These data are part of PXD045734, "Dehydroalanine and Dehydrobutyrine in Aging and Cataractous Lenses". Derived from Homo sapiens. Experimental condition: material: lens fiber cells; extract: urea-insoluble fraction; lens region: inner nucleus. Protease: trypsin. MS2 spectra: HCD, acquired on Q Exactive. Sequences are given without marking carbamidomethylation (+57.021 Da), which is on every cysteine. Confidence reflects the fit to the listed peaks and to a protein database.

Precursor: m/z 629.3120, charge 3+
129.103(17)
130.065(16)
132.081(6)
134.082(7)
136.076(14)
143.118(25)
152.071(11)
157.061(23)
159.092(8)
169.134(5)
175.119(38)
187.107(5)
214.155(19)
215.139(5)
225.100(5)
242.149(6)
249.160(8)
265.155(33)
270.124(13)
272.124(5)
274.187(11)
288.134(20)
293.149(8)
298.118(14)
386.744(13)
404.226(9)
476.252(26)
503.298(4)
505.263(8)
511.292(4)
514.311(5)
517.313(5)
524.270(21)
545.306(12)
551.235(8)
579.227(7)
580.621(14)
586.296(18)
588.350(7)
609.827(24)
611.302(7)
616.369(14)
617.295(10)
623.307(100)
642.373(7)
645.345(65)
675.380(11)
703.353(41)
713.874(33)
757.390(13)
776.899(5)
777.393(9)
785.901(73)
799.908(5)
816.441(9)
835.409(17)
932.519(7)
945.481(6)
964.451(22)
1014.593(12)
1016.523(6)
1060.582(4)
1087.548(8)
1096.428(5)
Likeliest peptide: EWGSHAQ[Deamidated]TSQ[Deamidated]IQSIRR, probability 95%
PTMs: deamidation on Q7 and deamidation on Q10; Chemical formula: C79H124N26O28; Calculated monoisotopic mass: 1884.9078 Da; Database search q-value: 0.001; Protein's organism: Homo sapiens; Precursor neutral mass: 1884.914 Da; Order not shown by the fragments: T8-Q10, I11-R15
Explained peaks: 159.092 Imm-W | 175.119 y1 | 214.155 internal IQ-CO | 225.100 internal SH | 242.149 internal IQ | 288.134 a2 | 298.118 b2-H2O | 386.744 y6++ | 505.263 y13+++ | 514.311 y4-NH3 | 524.270 y14+++ | 545.306 y9++ | 579.227 b5-H2O | 586.296 y15+++ | 609.827 y10++ | 623.307 precursor-H2O+++ | 642.373 y5-NH3 | 645.345 y11++ | 713.874 y12++ | 757.390 y13++ | 776.899 y14-H2O++ | 777.393 y14-NH3++ | 785.901 y14++ | 1096.428 b10-H2O